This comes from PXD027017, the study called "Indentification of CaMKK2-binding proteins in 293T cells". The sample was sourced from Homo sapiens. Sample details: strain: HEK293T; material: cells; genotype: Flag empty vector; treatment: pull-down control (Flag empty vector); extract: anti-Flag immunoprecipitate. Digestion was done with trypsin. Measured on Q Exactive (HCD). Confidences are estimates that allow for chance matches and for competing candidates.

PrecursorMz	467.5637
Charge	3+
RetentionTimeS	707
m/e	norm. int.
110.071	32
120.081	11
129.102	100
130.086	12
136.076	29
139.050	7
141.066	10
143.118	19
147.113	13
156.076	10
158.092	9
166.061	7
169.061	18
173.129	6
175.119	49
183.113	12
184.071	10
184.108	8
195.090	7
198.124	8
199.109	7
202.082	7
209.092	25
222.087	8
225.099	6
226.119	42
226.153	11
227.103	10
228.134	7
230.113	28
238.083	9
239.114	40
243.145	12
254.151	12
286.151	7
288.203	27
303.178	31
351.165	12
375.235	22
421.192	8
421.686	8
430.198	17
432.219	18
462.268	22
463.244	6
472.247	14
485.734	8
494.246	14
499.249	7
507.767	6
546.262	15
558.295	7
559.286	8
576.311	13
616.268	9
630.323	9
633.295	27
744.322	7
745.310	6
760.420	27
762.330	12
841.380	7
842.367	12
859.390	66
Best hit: EGLNKPESNEQR (prob. 0.99)
Mods: none; Calculated mass: 1399.6692 Da; Precursor mass error: +0.1 ppm; Taxon: Homo sapiens; Stretches of unproven order: E1-N4
Matched peaks: 158.09 -> y1-NH3; 169.06 -> b2-H2O; 175.12 -> y1; 286.15 -> y2-NH3; 303.18 -> y2; 421.19 -> y7-H2O 2+; 421.69 -> y7-NH3 2+; 430.20 -> y7 2+; 432.22 -> y3; 485.73 -> y8-NH3 2+; 494.25 -> y8 2+; 546.26 -> y4; 616.27 -> y5-NH3; 633.30 -> y5; 744.32 -> y6-H2O; 745.31 -> y6-NH3; 762.33 -> y6; 841.38 -> y7-H2O; 842.37 -> y7-NH3; 859.39 -> y7